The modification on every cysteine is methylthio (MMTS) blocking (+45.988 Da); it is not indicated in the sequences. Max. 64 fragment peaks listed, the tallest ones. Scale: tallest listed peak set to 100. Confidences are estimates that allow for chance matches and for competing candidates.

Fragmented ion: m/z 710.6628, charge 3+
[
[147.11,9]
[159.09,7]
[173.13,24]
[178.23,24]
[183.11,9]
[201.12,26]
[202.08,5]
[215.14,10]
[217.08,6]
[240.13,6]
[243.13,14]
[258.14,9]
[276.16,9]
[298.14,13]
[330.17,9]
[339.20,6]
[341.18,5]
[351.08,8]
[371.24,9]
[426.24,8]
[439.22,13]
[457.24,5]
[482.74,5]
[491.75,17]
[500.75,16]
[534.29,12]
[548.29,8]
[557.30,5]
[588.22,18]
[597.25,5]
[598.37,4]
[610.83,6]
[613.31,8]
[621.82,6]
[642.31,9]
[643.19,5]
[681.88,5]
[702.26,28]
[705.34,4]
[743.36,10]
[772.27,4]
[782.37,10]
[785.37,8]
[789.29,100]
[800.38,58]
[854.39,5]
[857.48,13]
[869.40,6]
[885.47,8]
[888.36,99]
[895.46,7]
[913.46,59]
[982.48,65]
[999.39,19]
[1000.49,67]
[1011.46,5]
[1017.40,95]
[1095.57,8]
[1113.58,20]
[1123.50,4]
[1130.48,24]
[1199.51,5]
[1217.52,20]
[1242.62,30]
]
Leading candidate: KPAESETGLSLEVSNCYEK
Confidence: firm
Mods: only the fixed ones
Calculated monoisotopic mass: 2128.9657 Da
Mass error: +0.4 ppm
Intensity explained: 87%
Cleavages seen: 14 of 18
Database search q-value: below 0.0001
Taxon: Mus musculus
Measured neutral mass: 2128.967 Da
Marked peaks:
[
[147.11,9] y1
[159.09,7] ?
[173.13,24] internal LS-CO
[178.23,24] ?
[183.11,9] internal LS-H2O
[201.12,26] internal LS
[202.08,5] internal SN
[215.14,10] internal LE-CO
[217.08,6] internal ES
[240.13,6] ?
[243.13,14] internal LE
[258.14,9] y2-H2O
[276.16,9] y2
[298.14,13] internal PAE
[330.17,9] internal SLE
[339.20,6] ?
[341.18,5] ?
[351.08,8] internal SNC
[371.24,9] ?
[426.24,8] b4
[439.22,13] y3
[457.24,5] b9++
[482.74,5] ?
[491.75,17] b10-H2O++
[500.75,16] b10++
[534.29,12] ?
[548.29,8] b11-H2O++
[557.30,5] b11++
[588.22,18] y4
[597.25,5] ?
[598.37,4] ?
[610.83,6] ?
[613.31,8] ?
[621.82,6] b12++
[642.31,9] b6
[643.19,5] ?
[681.88,5] ?
[702.26,28] y5
[705.34,4] ?
[743.36,10] b7
[772.27,4] y6-NH3
[782.37,10] b8-H2O
[785.37,8] ?
[789.29,100] y6
[800.38,58] b8
[854.39,5] ?
[857.48,13] ?
[869.40,6] ?
[885.47,8] a9
[888.36,99] y7
[895.46,7] b9-H2O
[913.46,59] b9
[982.48,65] b10-H2O
[999.39,19] y8-H2O
[1000.49,67] b10
[1011.46,5] ?
[1017.40,95] y8
[1095.57,8] b11-H2O
[1113.58,20] b11
[1123.50,4] ?
[1130.48,24] y9
[1199.51,5] y10-H2O
[1217.52,20] y10
[1242.62,30] b12
]

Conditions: Sample species: Mus musculus. The sample: strain: TSGFP trophoblast stem cell line; material: trophoblast stem cells; genotype: Tbl1x-3xFlag overexpression; treatment: PD0325901; dose: 3 µM; extract: anti-FLAG co-immunoprecipitation of nuclear extract, on-bead digest; method: Orbitrap Fusion Lumos. The sample was digested using trypsin. Fragmentation | HCD.